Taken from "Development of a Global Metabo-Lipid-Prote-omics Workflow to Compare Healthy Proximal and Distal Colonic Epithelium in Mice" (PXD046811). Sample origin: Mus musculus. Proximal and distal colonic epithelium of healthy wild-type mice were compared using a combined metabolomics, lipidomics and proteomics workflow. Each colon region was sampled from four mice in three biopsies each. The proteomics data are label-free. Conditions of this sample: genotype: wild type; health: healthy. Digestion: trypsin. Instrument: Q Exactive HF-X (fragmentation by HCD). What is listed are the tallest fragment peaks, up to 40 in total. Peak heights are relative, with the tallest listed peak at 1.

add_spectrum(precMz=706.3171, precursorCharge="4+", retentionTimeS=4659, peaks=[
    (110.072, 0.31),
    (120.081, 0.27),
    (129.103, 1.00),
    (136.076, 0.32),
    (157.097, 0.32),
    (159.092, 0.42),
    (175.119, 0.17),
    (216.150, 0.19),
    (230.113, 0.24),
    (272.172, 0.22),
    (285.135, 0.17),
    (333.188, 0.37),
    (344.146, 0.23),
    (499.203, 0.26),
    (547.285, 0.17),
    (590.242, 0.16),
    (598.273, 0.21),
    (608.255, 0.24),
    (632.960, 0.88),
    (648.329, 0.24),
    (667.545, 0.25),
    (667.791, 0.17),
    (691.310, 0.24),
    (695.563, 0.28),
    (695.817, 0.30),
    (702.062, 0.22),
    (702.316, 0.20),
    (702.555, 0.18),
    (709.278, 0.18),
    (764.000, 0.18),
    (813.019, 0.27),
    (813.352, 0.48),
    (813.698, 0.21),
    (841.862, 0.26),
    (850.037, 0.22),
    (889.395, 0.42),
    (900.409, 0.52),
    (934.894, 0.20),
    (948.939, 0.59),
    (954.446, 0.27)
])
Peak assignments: 129.103 a1, 813.352 y15^2, 889.395 y23^3, 159.092 imm W, 333.188 y3, 157.097 b1, 110.072 imm H, 120.081 imm F, 813.019 y21^3, 954.446 b7, 841.862 y16^2, 691.310 b11-17^2, 230.113 internal TQ, 648.329 y6, 702.062 p-17^4, 598.273 y11^2, 702.316 p-17^4 13C, 934.894 y17^2, 764.000 y20^3, 175.119 y1, 285.135 internal FH, 547.285 y5
Best hit: (carb)-LTQFHFHWGNSNDHGSEHTVDGTR (prob. 0.35)
Precursor neutral mass: 2821.239 Da